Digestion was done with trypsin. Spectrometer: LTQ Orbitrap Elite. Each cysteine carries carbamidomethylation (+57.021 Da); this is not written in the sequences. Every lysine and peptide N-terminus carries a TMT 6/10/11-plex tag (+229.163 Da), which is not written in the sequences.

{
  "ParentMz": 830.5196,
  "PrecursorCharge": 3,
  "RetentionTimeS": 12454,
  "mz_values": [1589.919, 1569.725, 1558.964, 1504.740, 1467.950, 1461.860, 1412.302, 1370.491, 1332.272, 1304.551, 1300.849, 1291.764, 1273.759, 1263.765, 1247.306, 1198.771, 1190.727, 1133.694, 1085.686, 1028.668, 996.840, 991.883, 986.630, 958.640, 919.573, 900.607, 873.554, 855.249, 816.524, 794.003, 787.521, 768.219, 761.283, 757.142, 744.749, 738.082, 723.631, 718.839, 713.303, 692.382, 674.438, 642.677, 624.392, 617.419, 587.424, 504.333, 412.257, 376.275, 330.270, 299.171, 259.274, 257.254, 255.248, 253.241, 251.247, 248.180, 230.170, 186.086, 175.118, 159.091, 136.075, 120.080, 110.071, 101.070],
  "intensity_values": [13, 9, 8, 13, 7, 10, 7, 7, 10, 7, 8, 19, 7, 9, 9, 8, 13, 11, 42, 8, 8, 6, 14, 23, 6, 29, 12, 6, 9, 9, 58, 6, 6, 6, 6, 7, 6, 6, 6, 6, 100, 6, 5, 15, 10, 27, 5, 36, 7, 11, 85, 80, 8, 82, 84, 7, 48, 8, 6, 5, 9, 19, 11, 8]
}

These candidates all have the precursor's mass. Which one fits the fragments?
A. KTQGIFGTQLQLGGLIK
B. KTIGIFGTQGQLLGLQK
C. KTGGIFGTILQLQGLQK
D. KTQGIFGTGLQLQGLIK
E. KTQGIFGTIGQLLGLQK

KTQGIFGTIGQLLGLQK, listed as E. b and y ion matches: 9 for A, 11 for B, 5 for C, 14 for D and 18 for E.

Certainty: 99%
Identified fragments:
mz,ion
674.438,y4
787.521,y5
230.170,whole tag
1085.686,y8
376.275,y1
900.607,y6
504.333,y2
958.640,a5
120.080,Imm-F
1291.764,b8
617.419,y3
986.630,b5
1190.727,b7
1589.919,b11
873.554,b4
1133.694,b6
299.171,internal QGI
1461.860,b10
587.424,b1
816.524,b3
186.086,internal QG
1028.668,y7
101.070,Imm-Q
1198.771,y9
1273.759,b8-H2O
412.257,internal IGQL